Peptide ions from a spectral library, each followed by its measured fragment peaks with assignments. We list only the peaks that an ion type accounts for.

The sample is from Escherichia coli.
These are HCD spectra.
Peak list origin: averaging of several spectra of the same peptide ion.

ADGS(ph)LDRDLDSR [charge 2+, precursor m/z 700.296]
-----
112.087: 21 = R-NH3 immonium
158.092: 21 = y1-NH3
175.119: 70 = y1
244.140: 15 = y2-H2O
245.124: 33 = y2-NH3
262.151: 999 = y2
381.198: 72 = y6²⁺
438.711: 15 = y7²⁺
490.261: 56 = y4
495.254: 28 = y8²⁺
558.275: 421 = y10-H3PO4²⁺
605.289: 19 = y5
651.307: 837 = parent-H3PO4²⁺
812.352: 42 = b8-H3PO4
859.391: 19 = y7-NH3
1040.463: 386 = b10-H3PO4
1138.439: 22 = b10
-----
ID confidence: firm

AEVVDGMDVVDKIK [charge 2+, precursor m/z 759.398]
-----
129.103: 265 = y1-H2O
130.087: 97 = y1-NH3
147.113: 149 = y1
171.150: 177 = int(VV-CO)
173.092: 282 = a2
199.144: 82 = int(VV)
201.087: 999 = b2
300.156: 621 = b3
388.293: 144 = y3
503.324: 112 = y4
602.386: 87 = y5
609.826: 90 = y11²⁺
659.366: 85 = y12²⁺
701.455: 106 = y6
816.488: 151 = y7
1004.546: 280 = y9
1119.573: 495 = y10
1218.643: 267 = y11
-----
ID confidence: firm

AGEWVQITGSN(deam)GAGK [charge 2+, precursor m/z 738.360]
-----
129.102: 676 = y1-H2O
130.087: 409 = y1-NH3
147.113: 623 = y1
159.092: 999 = W immonium
258.110: 378 = b3
332.194: 511 = y4
591.276: 469 = y7
674.341: 782 = y13²⁺
692.321: 954 = y8
805.402: 425 = y9
916.442: 442 = y10-NH3
933.461: 398 = y10
-----
ID confidence: firm